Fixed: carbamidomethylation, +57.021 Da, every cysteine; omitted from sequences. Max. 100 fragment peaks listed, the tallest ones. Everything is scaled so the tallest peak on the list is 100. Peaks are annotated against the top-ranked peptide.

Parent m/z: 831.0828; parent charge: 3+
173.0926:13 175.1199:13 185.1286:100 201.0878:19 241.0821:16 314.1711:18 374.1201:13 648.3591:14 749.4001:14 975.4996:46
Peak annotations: 648.36 = y6 | 749.40 = y7 +T | 975.50 = y9 +PE | 185.13 = b2 +LA | 314.17 = b3 +E | 173.09 = int AE-CO | 201.09 = int AE | 374.12 = int EED
Peptide candidates:
1) LAEEDPTFRTELNPETGQ[+0.9840]TTIK	55%
2) something unlisted	45%
Measured neutral mass: 2490.227 Da

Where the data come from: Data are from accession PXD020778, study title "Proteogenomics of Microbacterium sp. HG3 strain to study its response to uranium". This one is from Microbacterium sp. Digestion of the proteins employed trypsin. Instrument: Q Exactive HF.